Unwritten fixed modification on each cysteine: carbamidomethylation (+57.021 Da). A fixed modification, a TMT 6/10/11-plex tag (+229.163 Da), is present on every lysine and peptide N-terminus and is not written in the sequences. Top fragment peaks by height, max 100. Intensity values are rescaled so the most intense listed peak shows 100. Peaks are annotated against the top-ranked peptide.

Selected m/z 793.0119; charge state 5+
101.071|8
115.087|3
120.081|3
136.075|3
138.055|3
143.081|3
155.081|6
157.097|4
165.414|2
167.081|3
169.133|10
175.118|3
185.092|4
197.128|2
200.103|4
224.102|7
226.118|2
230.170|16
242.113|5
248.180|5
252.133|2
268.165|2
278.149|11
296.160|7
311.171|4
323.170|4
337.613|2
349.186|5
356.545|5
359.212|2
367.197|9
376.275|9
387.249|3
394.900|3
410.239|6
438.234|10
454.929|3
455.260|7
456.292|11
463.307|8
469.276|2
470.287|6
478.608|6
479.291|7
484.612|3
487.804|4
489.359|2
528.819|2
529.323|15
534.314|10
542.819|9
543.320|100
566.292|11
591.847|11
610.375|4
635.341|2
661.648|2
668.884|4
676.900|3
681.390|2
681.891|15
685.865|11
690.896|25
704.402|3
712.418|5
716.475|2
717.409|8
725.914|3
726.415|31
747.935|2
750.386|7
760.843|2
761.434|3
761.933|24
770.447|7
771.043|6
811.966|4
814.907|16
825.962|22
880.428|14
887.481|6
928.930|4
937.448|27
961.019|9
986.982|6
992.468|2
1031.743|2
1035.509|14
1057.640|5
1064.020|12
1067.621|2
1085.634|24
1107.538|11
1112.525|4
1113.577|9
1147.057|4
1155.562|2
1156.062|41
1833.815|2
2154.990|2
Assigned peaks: 376.28 [y1], 463.31 [y2], 610.38 [y3], 887.48 [y6], 1113.58 [y8], 635.34 [y9^2+], 685.87 [y10^2+], 750.39 [y11^2+], 814.91 [y12^2+], 880.43 [y13^2+], 937.45 [y14^2+], 986.98 [y15^2+], 1035.51 [y16^2+], 1064.02 [y17^2+], 1107.54 [y18^2+], 1156.06 [y19^2+], 771.04 [y19^3+], 359.21 [b1], 716.48 [b2], 387.25 [b3^2+], 479.29 [b5^2+], 1085.63 [b6], 543.32 [b6^2+], 591.85 [b7^2+], 690.90 [b9^2+], 726.42 [b10^2+], 761.93 [b11^2+], 825.96 [b12^2+], 928.93 [y14-NH3^2+], 1147.06 [y19-H2O^2+], 470.29 [b5-H2O^2+], 1067.62 [b6-H2O], 534.31 [b6-H2O^2+], 681.89 [b9-H2O^2+], 717.41 [b10-H2O^2+], 1057.64 [a6], 115.09 [internal AA-CO], 143.08 [internal AA], 155.08 [internal GP], 157.10 [internal PS-CO], 167.08 [internal PS-H2O], 169.13 [internal PV-CO], 185.09 [internal PS], 197.13 [internal PV], 200.10 [internal AQ], 224.10 [internal GPS-H2O], 226.12 [internal QP], 242.11 [internal GPS], 278.15 [internal PPT-H2O], 296.16 [internal PPT], 311.17 [internal PVN], 323.17 [internal QPP], 367.20 [internal PPTA], 438.23 [internal PPTAA], 566.29 [internal PPTAAQ], 101.07 [Imm-Q], 120.08 [Imm-F], 136.08 [Imm-Y], 230.17 [cleaved tag]
Best match: EKGPSQPPTAAQPSGPVNMEETRPEGGYFSK, probability 99%
Elemental formula: C165[13C]12H277N42[15N]3O55S
Share of listed intensity explained: 80%
Cleavages seen: 25 of 30
Protein: PALM2-AKAP2 fusion protein (Pakap, O54931)
Residues: 869-899
Measured neutral mass: 3960.023 Da

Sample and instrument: The biological source of the sample is Mus musculus. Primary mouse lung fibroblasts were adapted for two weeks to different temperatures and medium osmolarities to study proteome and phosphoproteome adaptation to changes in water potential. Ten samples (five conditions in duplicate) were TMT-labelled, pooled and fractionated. Lysis in urea, Lys-C/trypsin digestion, TMT10plex labelling, pooled, basic pH reverse-phase fractionation into 18 fractions, nanoLC-MS/MS on Q Exactive Plus, data-dependent acquisition. Sample details: material: primary lung fibroblasts; tmt channels: control, hypoosmotic, hyperosmotic, low temperature, high temperature (duplicates) mixed in one run. The digestion used trypsin. The data were collected using HCD fragmentation.